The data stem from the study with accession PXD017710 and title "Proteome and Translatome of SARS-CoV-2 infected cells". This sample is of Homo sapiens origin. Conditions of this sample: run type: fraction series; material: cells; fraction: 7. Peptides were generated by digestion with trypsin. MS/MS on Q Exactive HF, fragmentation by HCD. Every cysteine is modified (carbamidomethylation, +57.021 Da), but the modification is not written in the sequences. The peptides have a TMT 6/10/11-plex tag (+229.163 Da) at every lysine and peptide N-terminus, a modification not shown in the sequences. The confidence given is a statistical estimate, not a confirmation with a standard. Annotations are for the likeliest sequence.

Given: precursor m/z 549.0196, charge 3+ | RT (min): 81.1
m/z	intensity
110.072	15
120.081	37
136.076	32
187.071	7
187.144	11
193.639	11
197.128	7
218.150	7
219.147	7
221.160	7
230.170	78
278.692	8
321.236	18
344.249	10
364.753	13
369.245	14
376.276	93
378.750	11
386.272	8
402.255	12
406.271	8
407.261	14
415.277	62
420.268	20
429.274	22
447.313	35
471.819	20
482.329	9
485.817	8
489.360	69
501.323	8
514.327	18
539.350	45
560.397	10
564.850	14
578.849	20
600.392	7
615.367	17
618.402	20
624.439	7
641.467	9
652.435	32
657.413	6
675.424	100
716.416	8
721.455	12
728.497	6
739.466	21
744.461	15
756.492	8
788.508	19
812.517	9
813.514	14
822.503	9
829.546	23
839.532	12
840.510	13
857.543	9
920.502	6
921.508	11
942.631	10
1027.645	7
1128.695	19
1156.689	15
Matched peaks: {"int GE": 187.071, "b1 2+": 193.639, "tag ion": 230.170, "b3 2+": 278.692, "y1": 376.276, "b5 2+": 378.750, "b1": 386.272, "b6-H2O 2+": 420.268, "b6 2+": 429.274, "b2-NH3": 482.329, "b7 2+": 485.817, "y2": 489.360, "b8 2+": 514.327, "b3-NH3": 539.350, "y9-H2O 2+": 564.850, "b9 2+": 578.849, "y3-H2O": 600.392, "y3": 618.402, "b4-NH3": 652.435, "y4-H2O": 657.413, "y4": 675.424, "a5": 728.497, "b5-NH3": 739.466, "b5": 756.492, "y5": 788.508, "a6": 829.546, "b6-H2O": 839.532, "b6-NH3": 840.510, "b6": 857.543, "b8": 1027.645, "a9": 1128.695, "b9": 1156.689}
Candidate: RLGLSTLGELK [almost certain]
Modified residues: only the fixed ones; Formula: C68[13C]8H135N17[15N]2O20; Calculated monoisotopic mass: 1644.0340 Da; Mass error: +1.8 ppm; Intensity explained: 62%; Bond coverage: 8 of 10; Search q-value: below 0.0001; Taxon: Homo sapiens; Order not shown by the fragments: L2-G3, L4-S5
Another precursor seems to contribute: ATVNTFGYIAK, 3+, precursor 548.32. Ions: b2 402.255, y2 447.313, b3 501.323, y3 560.397, b4 615.367, b5 716.416, b7 920.502